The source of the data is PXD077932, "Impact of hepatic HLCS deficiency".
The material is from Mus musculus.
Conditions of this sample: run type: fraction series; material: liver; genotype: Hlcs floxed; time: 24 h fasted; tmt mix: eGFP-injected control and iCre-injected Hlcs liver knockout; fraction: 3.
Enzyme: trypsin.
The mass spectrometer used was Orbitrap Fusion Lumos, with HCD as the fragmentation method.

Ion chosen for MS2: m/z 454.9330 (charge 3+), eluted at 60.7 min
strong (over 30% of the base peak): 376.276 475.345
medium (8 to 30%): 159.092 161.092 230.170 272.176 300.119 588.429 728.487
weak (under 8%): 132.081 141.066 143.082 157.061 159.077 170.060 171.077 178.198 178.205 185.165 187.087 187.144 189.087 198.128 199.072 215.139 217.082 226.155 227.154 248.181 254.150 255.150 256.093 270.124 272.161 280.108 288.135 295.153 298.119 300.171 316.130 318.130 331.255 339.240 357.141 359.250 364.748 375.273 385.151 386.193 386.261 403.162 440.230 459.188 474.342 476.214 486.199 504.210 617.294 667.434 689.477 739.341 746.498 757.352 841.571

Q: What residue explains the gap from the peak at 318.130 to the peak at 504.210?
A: The gap comes to 186.080. The residue that fits is tryptophan (W), residue mass 186.079.

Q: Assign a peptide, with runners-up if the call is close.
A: TSEWIGTLVK[+229.1629] (near certain, 99%)

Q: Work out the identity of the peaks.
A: 141.07 internal GT-H2O, 159.08 internal GT, 159.09 imm W, 161.09 a(2), 171.08 b(2)-H2O, 187.14 internal TL-CO, 189.09 b(2), 199.07 internal SE-H2O, 215.14 internal TL, 217.08 internal SE, 230.17 whole tag, 254.15 internal IGT-H2O, 272.16 internal IGT, 272.18 internal WI-CO, 288.14 internal EW-CO, 298.12 internal EW-H2O, 300.12 b(3)-H2O, 300.17 internal WI, 316.13 internal EW, 318.13 b(3), 359.25 y(1)-NH3, 364.75 y(5)-H2O(2+), 376.28 y(1), 385.15 internal SEW-H2O, 403.16 internal SEW, 475.35 y(2), 476.21 a(4), 486.20 b(4)-H2O, 504.21 b(4), 588.43 y(3), 617.29 b(5), 689.48 y(4), 728.49 y(5)-H2O, 746.50 y(5), 757.35 b(7)-H2O, 841.57 y(6)-H2O

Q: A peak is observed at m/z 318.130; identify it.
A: Peak m/z 318.130 -> b(3): the first 3 residues (TSE), charge 1+.

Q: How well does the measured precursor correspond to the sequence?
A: The calculated m/z comes out at 454.9325, for an error of +1.0 ppm.